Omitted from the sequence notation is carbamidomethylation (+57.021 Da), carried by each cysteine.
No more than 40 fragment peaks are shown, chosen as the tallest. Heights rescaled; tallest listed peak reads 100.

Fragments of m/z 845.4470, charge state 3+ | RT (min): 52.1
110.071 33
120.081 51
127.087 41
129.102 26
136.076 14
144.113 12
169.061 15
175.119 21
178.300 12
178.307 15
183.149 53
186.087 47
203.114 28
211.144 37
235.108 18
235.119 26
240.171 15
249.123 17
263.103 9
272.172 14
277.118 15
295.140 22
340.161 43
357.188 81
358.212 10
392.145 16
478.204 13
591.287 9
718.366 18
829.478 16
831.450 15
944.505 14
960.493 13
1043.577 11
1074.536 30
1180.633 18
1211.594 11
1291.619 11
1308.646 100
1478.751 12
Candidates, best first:
* GQK[Carbamyl]IPIFSAAGLPHNEIAAQICR | 90%
Formula: C111H180N34O32S | Calculated monoisotopic mass: 2533.3224 Da | Intensity explained: 69% | Bonds covered: 11 of 22 | Protein: Vacuolar proton pump subunit B (O3P69_012362, A0A168SAB3) | Position in protein: 164-186
Annotation: 175.12 [y1], 718.37 [y6], 831.45 [y7], 960.49 [y8], 1074.54 [y9], 1211.59 [y10], 1308.65 [y11], 1478.75 [y13], 186.09 [b2], 357.19 [b3], 944.51 [b18++], 1291.62 [y11-NH3], 169.06 [b2-NH3], 340.16 [b3-NH3], 183.15 [internal IP-CO], 211.14 [internal IP], 235.11 [internal FS], 235.12 [internal PH], 358.21 [internal PIF], 478.20 [internal PHNE], 591.29 [internal PHNEI], 110.07 [H immonium], 120.08 [F immonium]

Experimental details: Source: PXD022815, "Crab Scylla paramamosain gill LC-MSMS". Sampled organism(s): Scylla paramamosain. The digest was prepared with trypsin. The instrument was Orbitrap Fusion Lumos, and the fragmentation method was HCD.